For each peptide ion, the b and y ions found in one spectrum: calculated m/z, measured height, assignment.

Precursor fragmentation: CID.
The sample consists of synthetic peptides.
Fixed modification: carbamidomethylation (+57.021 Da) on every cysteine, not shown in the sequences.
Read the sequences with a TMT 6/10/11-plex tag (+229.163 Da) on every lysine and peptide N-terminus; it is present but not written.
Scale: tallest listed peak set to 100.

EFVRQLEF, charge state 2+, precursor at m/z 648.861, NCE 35
346.69 1 y5^2+
359.21 4 b1
381.23 7 b4^2+
408.21 5 y3
445.26 8 b5^2+
469.76 1 y7^2+
501.80 35 b6^2+
506.28 6 b2
536.27 4 y4
566.32 100 b7^2+
605.35 20 b3
692.37 3 y5
761.45 3 b4
791.44 4 y6
889.51 5 b5
938.51 7 y7
1002.59 4 b6
1131.64 1 b7

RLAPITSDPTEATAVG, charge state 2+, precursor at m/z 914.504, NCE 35
386.27 2 b1
499.36 2 b2
542.32 35 b8^2+
570.39 8 b3
590.85 1 b9^2+
641.37 3 b10^2+
667.45 1 b4
705.89 29 b11^2+
741.41 30 b12^2+
745.37 14 y8
780.53 7 b5
791.94 33 b13^2+
827.45 96 b14^2+
876.99 80 b15^2+
881.58 7 b6
968.61 3 b7
1083.64 100 b8
1258.62 2 y13
1281.74 2 b10
1410.78 4 b11
1481.82 4 b12
1653.90 1 b14

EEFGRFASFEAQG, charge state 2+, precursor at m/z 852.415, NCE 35
359.21 7 b1
488.26 13 b2
498.26 1 b6^2+
506.75 4 y9^2+
533.78 1 b7^2+
551.25 1 y5
577.30 6 b8^2+
608.79 2 y11^2+
635.32 8 b3
638.28 1 y6
650.83 15 b9^2+
673.31 2 y12^2+
692.35 5 b4
709.32 4 y7
715.35 100 b10^2+
750.87 51 b11^2+
814.90 69 b12^2+
995.51 3 b6
1012.48 2 y9
1066.55 6 b7
1069.51 9 y10
1153.58 4 b8
1216.57 18 y11
1300.65 5 b9
1345.62 9 y12
1429.69 9 b10
1500.73 8 b11

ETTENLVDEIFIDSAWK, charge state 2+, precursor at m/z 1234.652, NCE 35
359.21 4 b1
376.28 12 y1
460.26 6 b2
561.31 8 b3
562.36 29 y2
633.39 12 y3
690.35 27 b4
720.42 98 y4
776.42 4 y11^2+
804.39 46 b5
835.45 39 y5
889.98 13 y13^2+
917.48 57 b6
948.54 25 y6
1016.55 50 b7
1095.60 65 y7
1131.57 100 b8
1208.69 28 y8
1260.62 46 b9
1337.73 66 y9
1373.70 46 b10
1452.76 51 y10
1520.77 24 b11
1551.83 27 y11
1633.85 18 b12
1664.91 12 y12
1748.88 43 b13
1778.95 14 y13
1835.91 3 b14
1906.95 6 b15
1908.00 6 y14

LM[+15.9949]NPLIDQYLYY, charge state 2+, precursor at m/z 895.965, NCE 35
345.14 23 y2
458.23 9 y3
604.33 18 b3
621.29 9 y4
749.35 9 y5
814.47 23 b5
864.38 36 y6
927.55 100 b6
977.46 5 y7
1042.58 9 b7
1170.64 27 b8
1187.60 9 y9
1333.70 32 b9
1446.79 45 b10
1448.68 9 y11

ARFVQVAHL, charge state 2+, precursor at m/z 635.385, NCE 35
269.16 16 y2
340.20 5 y3
416.26 6 b5^2+
439.27 3 y4
457.31 2 b2
465.79 12 b6^2+
501.31 46 b7^2+
567.32 1 y5
569.84 100 b8^2+
604.38 3 b3
703.45 3 b4
813.46 1 y7
831.50 8 b5
930.57 14 b6
1001.61 60 b7

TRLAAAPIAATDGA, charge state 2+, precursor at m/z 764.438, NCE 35
455.79 3 b7^2+
505.23 1 y6
512.33 5 b8^2+
547.85 8 b9^2+
583.37 18 b10^2+
633.89 8 b11^2+
671.44 2 b4
691.40 100 b12^2+
715.36 8 y8
719.91 18 b13^2+
742.48 9 b5
786.40 2 y9
813.51 10 b6
1023.65 5 b8
1094.69 5 b9
1165.73 4 b10

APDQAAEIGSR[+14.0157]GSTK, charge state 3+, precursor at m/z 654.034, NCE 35
301.21 16 b1
376.28 4 y1
468.28 2 y7^2+
477.32 4 y2
513.29 31 b3
524.82 40 y8^2+
564.36 5 y3
589.34 2 y9^2+
621.38 23 y4
624.86 4 y10^2+
641.35 4 b4
660.38 3 y11^2+
670.36 3 b11^2+
712.38 6 b5
724.41 35 y12^2+
742.39 2 b13^2+
781.92 5 y13^2+
783.42 7 b6
792.91 2 b14^2+
830.45 100 y14^2+
878.53 1 y6
912.46 21 b7
935.55 2 y7
1025.55 4 b8
1048.63 1 y8
1082.57 3 b9
1169.60 1 b10

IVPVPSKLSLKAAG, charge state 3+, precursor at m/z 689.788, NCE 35
343.25 24 b1
344.73 4 y5^2+
442.32 28 b2
539.38 1 b3
575.37 5 y4
590.40 9 b7^2+
623.42 4 y8^2+
638.44 11 b4
646.94 8 b8^2+
715.46 61 y10^2+
747.00 3 b10^2+
764.99 4 y11^2+
775.49 13 y6
813.52 100 y12^2+
863.06 43 y13^2+
888.57 5 y7
1429.91 3 y10